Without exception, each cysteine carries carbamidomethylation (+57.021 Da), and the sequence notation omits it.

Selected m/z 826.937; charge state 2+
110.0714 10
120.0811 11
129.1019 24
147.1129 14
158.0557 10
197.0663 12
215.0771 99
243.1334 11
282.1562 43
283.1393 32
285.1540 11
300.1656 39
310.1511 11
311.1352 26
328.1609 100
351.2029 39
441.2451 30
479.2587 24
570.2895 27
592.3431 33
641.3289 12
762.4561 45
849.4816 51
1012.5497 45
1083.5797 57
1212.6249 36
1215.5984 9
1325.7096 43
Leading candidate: (+43.01)-NGILEAYSGILQGFK
Probability correct: 80%
Precursor neutral mass: 1651.859 Da
Matched peaks:
* 120.0811 = immonium F
* 129.1019 = y(1)-18
* 147.1129 = y(1)
* 158.0557 = b(1)
* 197.0663 = b(2)-18
* 215.0771 = b(2)
* 243.1334 = int(LE)
* 300.1656 = a(3)
* 310.1511 = b(3)-18
* 311.1352 = b(3)-17
* 328.1609 = b(3)
* 351.2029 = y(3)
* 441.2451 = b(4)
* 479.2587 = y(4)
* 570.2895 = b(5)
* 592.3431 = y(5)
* 641.3289 = b(6)
* 762.4561 = y(7)
* 849.4816 = y(8)
* 1012.5497 = y(9)
* 1083.5797 = y(10)
* 1212.6249 = y(11)
* 1325.7096 = y(12)

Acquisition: The digestion used trypsin. Measured on Q Exactive.